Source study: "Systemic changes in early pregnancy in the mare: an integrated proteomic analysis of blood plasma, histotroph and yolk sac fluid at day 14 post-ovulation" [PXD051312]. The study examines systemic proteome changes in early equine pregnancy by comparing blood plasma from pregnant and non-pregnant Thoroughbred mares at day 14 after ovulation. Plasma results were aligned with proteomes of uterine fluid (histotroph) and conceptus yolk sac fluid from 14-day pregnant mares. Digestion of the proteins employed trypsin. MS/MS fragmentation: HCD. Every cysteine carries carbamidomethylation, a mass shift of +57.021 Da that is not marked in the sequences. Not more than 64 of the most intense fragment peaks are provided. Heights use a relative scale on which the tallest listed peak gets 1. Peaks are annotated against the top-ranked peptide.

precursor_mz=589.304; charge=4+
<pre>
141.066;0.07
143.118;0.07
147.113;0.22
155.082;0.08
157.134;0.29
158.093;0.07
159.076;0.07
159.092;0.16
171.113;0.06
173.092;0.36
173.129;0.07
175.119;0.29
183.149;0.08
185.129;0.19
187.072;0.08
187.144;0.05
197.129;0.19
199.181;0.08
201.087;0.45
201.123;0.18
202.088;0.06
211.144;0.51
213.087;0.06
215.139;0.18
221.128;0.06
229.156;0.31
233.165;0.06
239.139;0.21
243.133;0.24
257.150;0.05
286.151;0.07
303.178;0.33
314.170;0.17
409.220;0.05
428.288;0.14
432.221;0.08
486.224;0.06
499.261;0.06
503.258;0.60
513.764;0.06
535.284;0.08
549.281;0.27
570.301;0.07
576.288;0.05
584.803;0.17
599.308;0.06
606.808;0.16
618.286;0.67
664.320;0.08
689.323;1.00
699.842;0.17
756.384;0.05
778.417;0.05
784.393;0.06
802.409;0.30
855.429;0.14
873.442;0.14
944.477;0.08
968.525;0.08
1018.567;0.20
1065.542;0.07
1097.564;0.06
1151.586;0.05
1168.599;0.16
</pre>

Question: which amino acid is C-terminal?
Arginine, written R.

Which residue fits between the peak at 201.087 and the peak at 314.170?
A difference of 113.083 is observed; it matches leucine or isoleucine (L/I), residue mass 113.084.

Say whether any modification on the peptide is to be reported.
No, nothing to report.

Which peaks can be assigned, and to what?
[(175.119, "y1 +R"), (303.178, "y2 +Q"), (432.221, "y3 +E"), (503.258, "y4 +A"), (618.286, "y5 +D"), (689.323, "y6 +A"), (802.409, "y7 +I"), (873.442, "y8 +A"), (944.477, "y9 +A"), (201.087, "b2 +AE"), (314.170, "b3 +I"), (486.224, "b5 +DG"), (599.308, "b6 +L"), (513.764, "b10^2"), (1097.564, "b11 +A"), (549.281, "b11^2"), (1168.599, "b12 +A"), (584.803, "b12^2"), (158.093, "y1-NH3"), (286.151, "y2-NH3"), (784.393, "y7-H2O"), (855.429, "y8-H2O"), (576.288, "b12-NH3^2"), (173.092, "a2"), (143.118, "GL-CO internal"), (157.134, "AL-CO internal"), (159.076, "AD-CO internal"), (171.113, "GL internal"), (185.129, "AL internal"), (187.072, "AD internal"), (215.139, "EI-CO internal"), (243.133, "EI internal"), (202.088, "b2 13C")]

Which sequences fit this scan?
AEIDGLKGQNAALEAAIADAEQR (99%)